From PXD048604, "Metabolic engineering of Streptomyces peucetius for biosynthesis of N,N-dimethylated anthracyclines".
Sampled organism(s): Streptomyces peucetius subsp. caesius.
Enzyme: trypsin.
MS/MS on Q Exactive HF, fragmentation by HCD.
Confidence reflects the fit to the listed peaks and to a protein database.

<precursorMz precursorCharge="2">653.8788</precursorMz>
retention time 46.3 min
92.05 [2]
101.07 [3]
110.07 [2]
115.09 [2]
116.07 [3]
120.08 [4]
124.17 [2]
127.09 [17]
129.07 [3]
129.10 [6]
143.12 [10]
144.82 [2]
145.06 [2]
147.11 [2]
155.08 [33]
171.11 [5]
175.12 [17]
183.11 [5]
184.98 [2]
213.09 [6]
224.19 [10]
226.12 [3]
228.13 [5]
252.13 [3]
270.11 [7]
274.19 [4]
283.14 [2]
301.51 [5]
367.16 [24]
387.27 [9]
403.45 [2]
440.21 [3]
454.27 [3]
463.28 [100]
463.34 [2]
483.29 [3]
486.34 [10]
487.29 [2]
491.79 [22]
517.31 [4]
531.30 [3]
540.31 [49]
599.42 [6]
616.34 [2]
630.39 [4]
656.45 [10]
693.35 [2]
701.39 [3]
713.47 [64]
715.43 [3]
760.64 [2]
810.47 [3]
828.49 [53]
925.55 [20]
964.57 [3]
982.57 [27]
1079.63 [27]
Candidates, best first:
#1 GAVPGPN[Deamidated]GGLVLVR	very high
Calculated monoisotopic mass: 1305.7405 Da
Matched intensity: 85%
Cleavages seen: 12 of 13
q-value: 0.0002
Protein: Large ribosomal subunit protein uL3 (rplC, A0ABY6IA71)
Position in protein: 195-208
Protein's organism: Streptomyces peucetius
Neutral mass: 1305.743 Da
Residues the ladder does not order: G1-A2
Assigned peaks:
463.28 y9++
713.47 y7
828.49 y8
540.31 y11++
155.08 internal PG
982.57 y10
1079.63 y11
367.16 internal PGPN[Deamidated]
491.79 y10++
925.55 y9
175.12 y1
127.09 internal PG-CO
656.45 y6
143.12 internal AV-CO
486.34 y4
387.27 y3
270.11 internal GPN[Deamidated]
213.09 internal PN[Deamidated]
599.42 y5
228.13 b3
171.11 internal AV
274.19 y2
252.13 internal PGP
129.07 b2
440.21 internal PN[Deamidated]GGL
101.07 a2